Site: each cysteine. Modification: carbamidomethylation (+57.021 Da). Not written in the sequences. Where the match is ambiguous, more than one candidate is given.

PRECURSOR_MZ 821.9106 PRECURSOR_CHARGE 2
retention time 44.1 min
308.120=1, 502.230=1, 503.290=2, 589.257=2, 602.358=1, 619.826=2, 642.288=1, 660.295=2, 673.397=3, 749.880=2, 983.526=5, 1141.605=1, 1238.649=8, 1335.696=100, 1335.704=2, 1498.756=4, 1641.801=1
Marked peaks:
503.29 y4
602.36 y5 +V
673.40 y6 +A
983.53 y8 +YF
1141.61 y10 +SA
1238.65 y11 +P
619.83 y11(2+)
1335.70 y12 +P
1498.76 y13 +Y
749.88 y13(2+)
308.12 b3 +GSY
502.23 b5 +PP
589.26 b6 +S
660.30 b7 +A
642.29 b7-H2O
Sequence: GSYPPSAYFAVSQLR
P(correct): 0.99
Monoisotopic mass: 1641.8151 Da
Precursor error: -5.1 ppm
Matched intensity: 28%
Bonds covered: 9 of 14
Protein match: Laminin subunit beta-3 (Lamb3, Q61087)

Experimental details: The sample material stems from Mus musculus. The protein sample was treated with trypsin for digestion. Instrument used: Q Exactive HF.